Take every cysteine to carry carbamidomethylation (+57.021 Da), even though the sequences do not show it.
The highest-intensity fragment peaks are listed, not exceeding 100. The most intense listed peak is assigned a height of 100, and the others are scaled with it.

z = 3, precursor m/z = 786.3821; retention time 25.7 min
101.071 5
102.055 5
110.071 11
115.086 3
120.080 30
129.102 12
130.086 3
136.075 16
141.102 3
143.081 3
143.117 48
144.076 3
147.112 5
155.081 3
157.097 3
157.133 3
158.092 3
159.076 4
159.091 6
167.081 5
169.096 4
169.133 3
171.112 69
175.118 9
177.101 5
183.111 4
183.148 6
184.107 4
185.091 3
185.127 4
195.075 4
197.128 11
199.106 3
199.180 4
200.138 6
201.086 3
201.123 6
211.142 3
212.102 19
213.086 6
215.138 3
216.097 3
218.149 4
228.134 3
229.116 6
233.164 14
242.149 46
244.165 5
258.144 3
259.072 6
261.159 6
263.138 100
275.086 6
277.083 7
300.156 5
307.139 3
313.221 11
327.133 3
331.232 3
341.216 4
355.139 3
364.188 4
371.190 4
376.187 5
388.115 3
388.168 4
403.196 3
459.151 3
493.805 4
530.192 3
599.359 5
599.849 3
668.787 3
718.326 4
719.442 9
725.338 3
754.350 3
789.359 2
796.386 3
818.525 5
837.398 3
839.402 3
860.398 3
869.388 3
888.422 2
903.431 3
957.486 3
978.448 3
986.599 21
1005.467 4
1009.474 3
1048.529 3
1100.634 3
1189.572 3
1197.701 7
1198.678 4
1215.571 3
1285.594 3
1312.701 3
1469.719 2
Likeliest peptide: VAAVEM(ox)EAAAIAHVCHLFGTPF 0.75; else other 0.25
Matched peaks:
- imm E, 102.055
- imm H, 110.071
- AA-CO internal, 115.086
- imm F, 120.080
- AA internal, 143.081
- a2, 143.117
- AI-CO internal, 157.133
- GT internal, 159.076
- b2, 171.112
- AI internal, 185.127
- TP internal, 199.106
- EA internal, 201.086
- VE-CO internal, 201.123
- VE internal, 229.116
- LF-CO internal, 233.164
- b3, 242.149
- EM(ox)-H2O internal, 259.072
- LF internal, 261.159
- y2, 263.138
- EM(ox) internal, 277.083
- AVE internal, 300.156
- a4, 313.221
- b4, 341.216
- y3, 364.188
- AAVE internal, 371.190
- y4-H2O, 403.196
- b9, 888.422
- y8, 978.448
- y11, 1285.594
- y13, 1469.719

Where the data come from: Cleavage enzyme: trypsin. Instrument: Q Exactive HF (fragmentation by HCD).